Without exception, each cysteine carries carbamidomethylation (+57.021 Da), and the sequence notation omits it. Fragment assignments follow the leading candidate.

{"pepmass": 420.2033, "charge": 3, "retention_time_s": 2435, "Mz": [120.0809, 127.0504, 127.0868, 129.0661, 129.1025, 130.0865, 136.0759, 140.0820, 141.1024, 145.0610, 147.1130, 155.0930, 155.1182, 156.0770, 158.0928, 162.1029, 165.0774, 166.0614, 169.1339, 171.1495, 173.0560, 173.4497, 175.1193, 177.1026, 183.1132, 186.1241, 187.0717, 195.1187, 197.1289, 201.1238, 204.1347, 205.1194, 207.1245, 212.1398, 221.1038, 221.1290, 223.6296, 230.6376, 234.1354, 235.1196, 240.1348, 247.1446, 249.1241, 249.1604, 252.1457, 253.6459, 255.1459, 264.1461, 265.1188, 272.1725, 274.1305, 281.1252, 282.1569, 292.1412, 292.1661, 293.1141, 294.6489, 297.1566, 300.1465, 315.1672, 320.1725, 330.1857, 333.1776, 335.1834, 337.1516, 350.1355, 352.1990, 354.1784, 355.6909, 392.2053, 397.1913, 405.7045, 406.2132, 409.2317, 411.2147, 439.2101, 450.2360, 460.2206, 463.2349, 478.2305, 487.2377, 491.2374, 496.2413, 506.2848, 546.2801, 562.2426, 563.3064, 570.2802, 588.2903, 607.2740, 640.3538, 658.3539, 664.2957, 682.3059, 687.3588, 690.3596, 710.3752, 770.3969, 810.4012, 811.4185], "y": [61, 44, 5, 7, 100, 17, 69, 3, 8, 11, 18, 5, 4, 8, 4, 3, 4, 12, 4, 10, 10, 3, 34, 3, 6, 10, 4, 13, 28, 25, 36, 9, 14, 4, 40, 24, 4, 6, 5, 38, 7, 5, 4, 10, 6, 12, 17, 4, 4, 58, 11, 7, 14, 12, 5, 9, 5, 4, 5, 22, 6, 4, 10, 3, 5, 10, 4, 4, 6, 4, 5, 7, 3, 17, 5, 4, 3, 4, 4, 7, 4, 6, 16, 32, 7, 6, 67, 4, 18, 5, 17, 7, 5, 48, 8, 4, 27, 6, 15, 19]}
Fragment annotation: y1 +K (147.1130), y2 +G (204.1347), y3 +E (333.1776), y4 +Y (496.2413), y6 +GE (682.3059), y7 +K (810.4012), y7^2+ (405.7045), y8^2+ +Y (487.2377), b2 +GD (173.0560), y1-18 (129.1025), y1-17 (130.0865), y2-18 (186.1241), y3-18 (315.1672), y4-18 (478.2305), y5-18 (607.2740), y6-18 (664.2957), y7-17^2+ (397.1913), a2 (145.0610), internal GEY (350.1355), immonium Y (136.0759)
Match: GDIYKGEYEGK - 0.99
Molecular formula: C56H83N13O20
Calculated monoisotopic mass: 1257.5877 Da
Precursor mass error: +0.3 ppm
Protein: Methionine--tRNA ligase (metG, Q8RE57)
Location: 115-125
Measured neutral mass: 1257.588 Da
Order not shown by the fragments: G1-D2, G6-E7

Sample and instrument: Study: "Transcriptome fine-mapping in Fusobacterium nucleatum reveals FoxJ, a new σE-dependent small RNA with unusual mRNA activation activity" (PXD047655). The biological material was derived from Fusobacterium nucleatum subsp. nucleatum ATCC 23726. Recorded for this sample: strain: ATCC 23726; material: cells; genome: NZ_CP028109.1. Proteins were proteolysed with trypsin. MS2 spectra: HCD, acquired on Orbitrap Fusion.